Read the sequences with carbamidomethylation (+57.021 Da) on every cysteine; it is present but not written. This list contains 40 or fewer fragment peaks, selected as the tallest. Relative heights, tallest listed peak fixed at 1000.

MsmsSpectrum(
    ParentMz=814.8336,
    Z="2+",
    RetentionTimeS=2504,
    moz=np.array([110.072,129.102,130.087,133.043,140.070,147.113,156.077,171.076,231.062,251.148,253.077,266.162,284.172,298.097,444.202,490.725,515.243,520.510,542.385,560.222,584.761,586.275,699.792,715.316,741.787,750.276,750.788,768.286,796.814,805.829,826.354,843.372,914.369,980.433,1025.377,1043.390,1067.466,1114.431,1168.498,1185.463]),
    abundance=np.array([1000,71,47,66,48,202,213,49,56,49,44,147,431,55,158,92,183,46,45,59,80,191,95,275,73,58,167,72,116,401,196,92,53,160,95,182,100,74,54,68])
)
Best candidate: ETDDTSHQEAACHK
Posterior probability: 99%
Chemical formula: C63H97N21O28S
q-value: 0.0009
From protein: Alpha-1-antiproteinase (SERPINA1, P34955)
Taxon: Bos taurus
Order taken from the database: E1-T2
Ions assigned: 110.072 = H immonium; 129.102 = y1-H2O; 130.087 = y1-NH3; 133.043 = C(cam) immonium; 147.113 = y1; 231.062 = internal DD; 266.162 = y2-H2O; 284.172 = y2; 298.097 = internal CH; 444.202 = y3; 490.725 = y8²⁺; 515.243 = y4; 584.761 = y10²⁺; 586.275 = y5; 699.792 = y12²⁺; 715.316 = y6; 741.787 = b13²⁺; 768.286 = b7-H2O; 805.829 = precursor-H2O²⁺; 826.354 = y7-NH3; 843.372 = y7; 980.433 = y8; 1025.377 = b9-H2O; 1043.390 = b9; 1067.466 = y9; 1114.431 = b10; 1168.498 = y10; 1185.463 = b11

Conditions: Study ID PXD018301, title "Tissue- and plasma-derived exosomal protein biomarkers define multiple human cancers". The study's record names Homo sapiens and Mus musculus. Conditions of this sample: material: exosomes from cell culture supernatant; extract: sequential ultracentrifugation, tryptic digest. Proteins were subjected to digestion with trypsin. The data were collected using HCD fragmentation.